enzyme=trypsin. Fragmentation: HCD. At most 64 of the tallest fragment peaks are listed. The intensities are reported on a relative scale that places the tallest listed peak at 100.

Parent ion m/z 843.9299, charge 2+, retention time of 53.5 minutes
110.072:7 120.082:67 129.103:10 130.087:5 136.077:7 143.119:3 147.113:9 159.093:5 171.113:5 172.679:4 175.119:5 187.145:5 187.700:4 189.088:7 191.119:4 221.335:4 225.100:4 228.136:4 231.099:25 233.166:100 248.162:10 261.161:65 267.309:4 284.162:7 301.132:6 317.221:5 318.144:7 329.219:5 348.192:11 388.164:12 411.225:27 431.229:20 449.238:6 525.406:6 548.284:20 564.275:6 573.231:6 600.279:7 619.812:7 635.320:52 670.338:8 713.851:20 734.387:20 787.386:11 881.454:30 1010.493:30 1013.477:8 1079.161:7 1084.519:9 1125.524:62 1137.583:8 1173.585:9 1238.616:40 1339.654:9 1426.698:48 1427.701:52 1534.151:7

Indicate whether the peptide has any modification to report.
Yes. What should be reported: deamidation on N6.

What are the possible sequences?
IFSTLN[+0.9840]EFVSHYTK
Conf.: 0.99
Lower-ranked matches: none in contention

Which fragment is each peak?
{"y1": 147.113, "y2": 248.162, "y3": 411.225, "y4": 548.284, "y5": 635.320, "y6": 734.387, "y7": 881.454, "y8": 1010.493, "y9": 1125.524, "y10": 1238.616, "y10++": 619.812, "y11": 1339.654, "y11++": 670.338, "y12": 1426.698, "y12++": 713.851, "y13++": 787.386, "b2": 261.161, "b3": 348.192, "b4": 449.238, "y1-H2O": 129.103, "y1-NH3": 130.087, "b4-H2O": 431.229, "a2": 233.166, "internal ST": 189.088, "internal SH": 225.100, "internal HY": 301.132, "internal SHY": 388.164, "imm(H)": 110.072, "imm(F)": 120.082, "imm(Y)": 136.077, "y12 iso1": 1427.701}

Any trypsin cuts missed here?
Missed sites: 0.

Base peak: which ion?
At m/z 233.166: a2, corresponding to the first 2 residues (IF), charge 1+, minus CO.

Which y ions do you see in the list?
y1, y2, y3, y4, y5, y6, y7, y8, y9, y10, y11, y12 and y13.